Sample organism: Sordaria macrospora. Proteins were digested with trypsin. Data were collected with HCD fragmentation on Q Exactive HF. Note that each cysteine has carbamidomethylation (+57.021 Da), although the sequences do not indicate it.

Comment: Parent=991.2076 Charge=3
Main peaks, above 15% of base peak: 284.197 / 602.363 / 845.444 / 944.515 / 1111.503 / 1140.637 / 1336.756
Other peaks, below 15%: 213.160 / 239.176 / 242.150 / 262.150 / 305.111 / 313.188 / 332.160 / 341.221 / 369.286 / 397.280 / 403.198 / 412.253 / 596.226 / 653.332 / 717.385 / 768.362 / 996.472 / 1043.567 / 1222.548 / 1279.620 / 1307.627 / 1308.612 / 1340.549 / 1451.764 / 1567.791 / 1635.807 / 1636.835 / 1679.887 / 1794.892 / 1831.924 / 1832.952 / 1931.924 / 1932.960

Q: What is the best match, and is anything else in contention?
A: ALVIQPYAALHDLDDPVPVVQDQVISR (99%)

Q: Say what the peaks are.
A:
262.150: y2
602.363: y5
717.385: y6
845.444: y7
944.515: y8
1043.567: y9
1140.637: y10
1336.756: y12
1451.764: y13
1679.887: y15
1794.892: y16
284.197: b3
397.280: b4
1635.807: b15
1831.924: b17
369.286: a4
213.160: internal-LV
242.150: internal-IQ
332.160: internal-PYA
403.198: internal-PYAA

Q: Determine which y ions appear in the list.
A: y2, y5, y6, y7, y8, y9, y10, y12, y13, y15 and y16.

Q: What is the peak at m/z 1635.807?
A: At m/z 1635.807: b15, corresponding to the first 15 residues (ALVIQPYAALHDLDD), charge 1+.